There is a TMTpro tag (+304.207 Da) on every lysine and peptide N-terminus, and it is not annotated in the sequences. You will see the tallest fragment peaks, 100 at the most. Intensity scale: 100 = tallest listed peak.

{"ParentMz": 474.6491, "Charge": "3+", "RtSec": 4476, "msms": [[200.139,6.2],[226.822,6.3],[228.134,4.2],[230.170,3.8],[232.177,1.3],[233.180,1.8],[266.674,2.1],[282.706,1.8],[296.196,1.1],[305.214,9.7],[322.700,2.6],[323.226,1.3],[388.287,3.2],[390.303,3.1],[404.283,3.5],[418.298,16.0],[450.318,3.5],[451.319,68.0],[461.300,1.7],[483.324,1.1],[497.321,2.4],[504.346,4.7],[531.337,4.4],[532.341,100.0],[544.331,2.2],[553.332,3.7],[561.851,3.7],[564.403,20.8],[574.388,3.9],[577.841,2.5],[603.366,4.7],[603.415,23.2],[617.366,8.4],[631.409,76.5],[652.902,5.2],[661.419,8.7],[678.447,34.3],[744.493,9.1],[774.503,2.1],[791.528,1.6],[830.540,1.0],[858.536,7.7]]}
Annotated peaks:
451.319 → y1+ +K
564.403 → y2+ +I
282.706 → y2++
678.447 → y3+ +N
791.528 → y4+ +I
418.298 → b1+ +L
532.341 → b2+ +N
631.409 → b3+ +V
744.493 → b4+ +I
858.536 → b5+ +N
661.419 → y3-NH3+
774.503 → y4-NH3+
390.303 → a1+
504.346 → a2+
603.415 → a3+
830.540 → a5+
200.139 → internal-IN-CO
228.134 → internal-IN
305.214 → intact tag
Leading candidate: LNVINIK (0.99)
Modified residues: only the fixed ones; Elemental formula: C53[13C]14H118N12[15N]4O16; Precursor mass error: -0.6 ppm; Backbone bonds with an ion: 6 of 6; Protein: Regulator protein pilR (pilR, Q6MMW0); Species: Bdellovibrio bacteriovorus; Measured neutral mass: 1420.925 Da

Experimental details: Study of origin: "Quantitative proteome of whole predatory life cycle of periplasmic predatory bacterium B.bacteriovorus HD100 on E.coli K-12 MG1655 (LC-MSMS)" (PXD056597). Sample origin: Bdellovibrio bacteriovorus HD100. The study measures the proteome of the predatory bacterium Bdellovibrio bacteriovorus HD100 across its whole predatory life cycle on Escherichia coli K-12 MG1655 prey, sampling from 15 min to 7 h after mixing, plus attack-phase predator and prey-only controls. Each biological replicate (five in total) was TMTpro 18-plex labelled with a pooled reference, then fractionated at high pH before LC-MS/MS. Sample details: strain: HD100 and K-12 MG1655; material: cell pellet; genotype: wild type; medium: Ca/HEPES buffer. Protease: trypsin. The measurements were made on Orbitrap Fusion Lumos.